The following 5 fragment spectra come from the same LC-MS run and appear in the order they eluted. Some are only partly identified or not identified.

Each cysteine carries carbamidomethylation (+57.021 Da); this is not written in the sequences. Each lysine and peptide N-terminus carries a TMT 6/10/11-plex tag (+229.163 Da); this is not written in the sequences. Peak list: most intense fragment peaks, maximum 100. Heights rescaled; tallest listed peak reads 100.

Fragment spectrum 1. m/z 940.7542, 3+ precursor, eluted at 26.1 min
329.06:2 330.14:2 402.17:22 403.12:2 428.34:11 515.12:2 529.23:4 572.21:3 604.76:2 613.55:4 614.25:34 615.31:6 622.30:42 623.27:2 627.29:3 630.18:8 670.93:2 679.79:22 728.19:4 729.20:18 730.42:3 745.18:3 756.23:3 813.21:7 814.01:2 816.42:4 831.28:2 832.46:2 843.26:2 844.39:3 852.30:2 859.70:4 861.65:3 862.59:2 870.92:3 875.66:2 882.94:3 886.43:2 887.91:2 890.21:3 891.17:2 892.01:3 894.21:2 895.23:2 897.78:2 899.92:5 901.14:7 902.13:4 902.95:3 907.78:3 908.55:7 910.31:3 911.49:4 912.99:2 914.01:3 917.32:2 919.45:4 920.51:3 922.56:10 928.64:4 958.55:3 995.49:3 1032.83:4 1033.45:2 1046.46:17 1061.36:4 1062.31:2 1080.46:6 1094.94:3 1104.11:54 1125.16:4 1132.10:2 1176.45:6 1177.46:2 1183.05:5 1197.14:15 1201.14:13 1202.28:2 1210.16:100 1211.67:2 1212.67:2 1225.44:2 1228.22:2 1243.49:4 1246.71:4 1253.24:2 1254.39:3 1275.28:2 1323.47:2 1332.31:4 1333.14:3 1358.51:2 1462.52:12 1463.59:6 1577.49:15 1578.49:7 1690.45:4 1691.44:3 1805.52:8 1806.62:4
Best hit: GDP[Oxidation]GPSGPP[Oxidation]GPP[Oxidation]GDDGERGDDGEVGPR - medium, 65%
What each peak is:
y4: 428.34
y6: 614.25
y7: 729.20
y8: 844.39
y9: 901.14
y12: 1243.49
y12(2+): 622.30
y13: 1358.51
y13(2+): 679.79
y17(2+): 870.92
y21(2+): 1032.83
y25(2+): 1210.16
b2: 402.17
b3: 515.12
b4: 572.21
b6: 756.23
b8: 910.31
b10: 1080.46
b14: 1462.52
b15: 1577.49
b20(2+): 1046.46
b21(2+): 1104.11
b23(2+): 1197.14
b26(2+): 1323.47
y25-18(2+): 1201.14
b2 isotope: 403.12
y6 isotope: 615.31
y9 isotope: 902.13
b14 isotope: 1463.59
b15 isotope: 1578.49

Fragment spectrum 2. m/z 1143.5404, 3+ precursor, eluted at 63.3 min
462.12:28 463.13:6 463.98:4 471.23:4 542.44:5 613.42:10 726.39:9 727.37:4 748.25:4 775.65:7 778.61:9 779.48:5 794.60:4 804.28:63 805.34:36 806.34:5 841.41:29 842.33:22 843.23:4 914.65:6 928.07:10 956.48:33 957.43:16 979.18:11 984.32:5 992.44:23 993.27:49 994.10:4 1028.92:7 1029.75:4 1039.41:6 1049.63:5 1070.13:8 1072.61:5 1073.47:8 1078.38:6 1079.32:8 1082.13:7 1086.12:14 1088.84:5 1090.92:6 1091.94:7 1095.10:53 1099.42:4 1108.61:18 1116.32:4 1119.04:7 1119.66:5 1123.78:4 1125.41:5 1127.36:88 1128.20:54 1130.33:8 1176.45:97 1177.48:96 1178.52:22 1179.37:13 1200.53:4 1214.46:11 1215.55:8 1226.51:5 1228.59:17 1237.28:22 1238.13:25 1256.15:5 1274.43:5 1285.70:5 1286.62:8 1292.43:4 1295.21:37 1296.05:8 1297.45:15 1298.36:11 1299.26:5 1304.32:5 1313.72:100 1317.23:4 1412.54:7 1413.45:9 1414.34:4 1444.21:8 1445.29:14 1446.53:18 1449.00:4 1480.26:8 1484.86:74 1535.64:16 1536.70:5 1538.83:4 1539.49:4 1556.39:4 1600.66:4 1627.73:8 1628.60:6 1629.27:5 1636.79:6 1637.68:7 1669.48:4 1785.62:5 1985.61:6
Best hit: LQAALDDEEAGGRPAMEPGN[Deamidated]GSLDLGGDSAER - medium, 80%
What each peak is:
y4: 462.12
y8: 804.28
y12: 1176.45
y22(2+): 1072.61
y25(2+): 1237.28
y29(2+): 1444.21
b2: 471.23
b4: 613.42
b5: 726.39
b6: 841.41
b7: 956.48
b9: 1214.46
b13(2+): 778.61
b16(2+): 928.07
b17(2+): 992.44
b20(2+): 1127.36
b31(2+): 1627.73
y13-17: 1274.43
y4 isotope: 463.13
b5 isotope: 727.37
y8 isotope: 805.34
b7 isotope: 957.43
b9 isotope: 1215.55

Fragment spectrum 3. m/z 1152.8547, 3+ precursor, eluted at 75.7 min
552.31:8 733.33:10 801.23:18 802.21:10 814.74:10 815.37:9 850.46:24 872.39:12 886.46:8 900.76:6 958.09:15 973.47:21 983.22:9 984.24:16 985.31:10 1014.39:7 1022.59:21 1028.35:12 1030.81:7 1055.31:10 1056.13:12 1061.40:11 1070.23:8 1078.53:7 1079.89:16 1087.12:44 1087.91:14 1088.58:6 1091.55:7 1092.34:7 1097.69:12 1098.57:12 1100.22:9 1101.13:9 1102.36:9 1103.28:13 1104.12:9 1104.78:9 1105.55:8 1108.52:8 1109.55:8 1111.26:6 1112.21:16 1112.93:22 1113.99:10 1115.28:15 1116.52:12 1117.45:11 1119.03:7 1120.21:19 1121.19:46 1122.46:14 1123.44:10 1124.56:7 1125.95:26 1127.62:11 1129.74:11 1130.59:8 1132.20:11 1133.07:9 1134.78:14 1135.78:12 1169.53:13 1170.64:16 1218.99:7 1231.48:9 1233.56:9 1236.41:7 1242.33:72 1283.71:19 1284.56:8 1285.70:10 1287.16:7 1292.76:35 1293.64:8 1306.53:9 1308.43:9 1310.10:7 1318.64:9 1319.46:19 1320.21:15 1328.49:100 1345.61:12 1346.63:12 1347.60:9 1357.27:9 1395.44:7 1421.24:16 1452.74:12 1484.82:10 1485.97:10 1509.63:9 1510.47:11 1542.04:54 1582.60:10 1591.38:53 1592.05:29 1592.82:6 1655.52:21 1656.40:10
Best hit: GSGYEMMDHLDYATNEENPVTAGEQIVQQ selected as M+1 - low, 55%; alternatively GSGYEMMDHLDYATNEEN[Deamidated]PVTAGEQIVQQ - very low, 25%; alternatively GSGYEMMDHLDYATN[Deamidated]EENPVTAGEQIVQQ - very low, 10%
What each peak is (first sequence):
y7: 801.23
y8: 872.39
y9: 973.47
y11: 1169.53
y12: 1283.71
y22(2+): 1236.41
b11(2+): 733.33
b13(2+): 850.46
b14(2+): 900.76
b15(2+): 958.09
b16(2+): 1022.59
b17(2+): 1087.12
b20(2+): 1242.33
b21(2+): 1292.76
b22(2+): 1328.49
b24(2+): 1421.24
b27(2+): 1591.38
y27(2+) or b26(2+): 1542.04
b28(2+) or y15: 1655.52
y7 isotope: 802.21
y12 isotope: 1284.56

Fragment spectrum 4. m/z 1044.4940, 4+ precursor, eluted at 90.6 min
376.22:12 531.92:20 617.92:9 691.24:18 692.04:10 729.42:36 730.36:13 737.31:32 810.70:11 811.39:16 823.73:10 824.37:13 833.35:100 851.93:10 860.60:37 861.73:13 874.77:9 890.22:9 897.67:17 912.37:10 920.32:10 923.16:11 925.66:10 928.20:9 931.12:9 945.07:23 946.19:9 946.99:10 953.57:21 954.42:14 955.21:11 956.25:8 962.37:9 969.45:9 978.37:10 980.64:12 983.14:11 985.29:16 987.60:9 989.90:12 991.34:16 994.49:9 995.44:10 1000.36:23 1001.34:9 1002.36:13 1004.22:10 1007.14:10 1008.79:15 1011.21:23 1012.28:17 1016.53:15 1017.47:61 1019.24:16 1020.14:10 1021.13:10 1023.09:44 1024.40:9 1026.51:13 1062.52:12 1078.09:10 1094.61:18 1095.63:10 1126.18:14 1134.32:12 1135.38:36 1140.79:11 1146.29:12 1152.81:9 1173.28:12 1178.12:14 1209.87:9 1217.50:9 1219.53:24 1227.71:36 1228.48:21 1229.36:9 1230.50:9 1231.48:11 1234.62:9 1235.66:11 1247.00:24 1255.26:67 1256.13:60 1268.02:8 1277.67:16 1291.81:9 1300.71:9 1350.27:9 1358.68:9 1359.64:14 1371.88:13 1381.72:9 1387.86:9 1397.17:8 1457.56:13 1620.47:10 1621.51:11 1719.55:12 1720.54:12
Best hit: FENYEGSSSNLYVWNDMNEPSVFN[Deamidated]GPEVTM[Oxidation]LK selected as M+2 - medium, 80%
What each peak is:
y1: 376.22
y4: 737.31
y7: 1062.52
y7(2+): 531.92
y9: 1234.62
y10: 1381.72
y13(2+): 833.35
y14(2+): 897.67
y19(2+): 1227.71
y21(2+): 1358.68
b5: 912.37
b6: 969.45
b9: 1230.50
b11: 1457.56
b11(2+): 729.42
b13(2+): 860.60
b19(2+): 1255.26

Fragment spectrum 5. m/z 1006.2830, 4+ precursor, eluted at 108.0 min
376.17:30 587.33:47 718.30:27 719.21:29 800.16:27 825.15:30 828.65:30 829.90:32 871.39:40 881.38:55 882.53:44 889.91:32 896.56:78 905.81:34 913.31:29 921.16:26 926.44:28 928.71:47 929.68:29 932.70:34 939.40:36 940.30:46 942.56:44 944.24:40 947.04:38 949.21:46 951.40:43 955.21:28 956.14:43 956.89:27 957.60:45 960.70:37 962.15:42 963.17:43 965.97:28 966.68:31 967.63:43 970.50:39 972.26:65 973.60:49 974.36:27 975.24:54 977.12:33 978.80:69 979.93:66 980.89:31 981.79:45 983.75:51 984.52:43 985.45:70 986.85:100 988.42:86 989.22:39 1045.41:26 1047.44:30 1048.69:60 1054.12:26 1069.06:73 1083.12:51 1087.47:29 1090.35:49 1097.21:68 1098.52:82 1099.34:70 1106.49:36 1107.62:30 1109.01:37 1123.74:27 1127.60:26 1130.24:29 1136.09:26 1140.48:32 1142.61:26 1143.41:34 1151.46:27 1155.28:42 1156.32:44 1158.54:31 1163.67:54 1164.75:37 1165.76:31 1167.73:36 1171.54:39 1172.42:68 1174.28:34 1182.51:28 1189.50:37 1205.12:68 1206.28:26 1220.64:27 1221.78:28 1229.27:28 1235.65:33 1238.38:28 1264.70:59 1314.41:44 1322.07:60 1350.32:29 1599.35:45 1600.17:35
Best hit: LDIGQDLIQVAVAQ[Deamidated]YADTVRPEFYFNTHPNK - medium, 65%; alternatively LDIGQDLIQVAVAQYADTVRPEFYFN[Deamidated]THPNK - very low, 15%; alternatively LDIGQDLIQ[Deamidated]VAVAQYADTVRPEFYFNTHPNK - very low, 5%; alternatively LDIGQDLIQVAVAQYADTVRPEFYFNTHPNK selected as M+1 - very low, 5%
What each peak is (first sequence):
y1: 376.17
y3: 587.33
y6: 939.40
y15(2+): 1047.44
y16(2+): 1083.12
y18(2+): 1229.27
y19(2+): 1264.70
y20(2+): 1314.41
y28(3+): 1151.46
b6: 871.39
b26(2+): 1599.35

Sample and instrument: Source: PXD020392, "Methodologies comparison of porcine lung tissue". Source species: Sus scrofa domesticus. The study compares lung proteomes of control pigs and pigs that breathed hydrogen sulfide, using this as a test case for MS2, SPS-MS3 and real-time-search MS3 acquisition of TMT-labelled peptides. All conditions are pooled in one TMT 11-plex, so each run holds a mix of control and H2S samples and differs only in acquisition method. Experimental condition: material: lung tissue; tmt mix: control and hydrogen sulfide inhalation lung samples; fraction: fraction 4. The digestion used trypsin. MS2 spectra: CID, acquired on Orbitrap Fusion Lumos. Expect fragment mass errors of up to 0.5 m/z.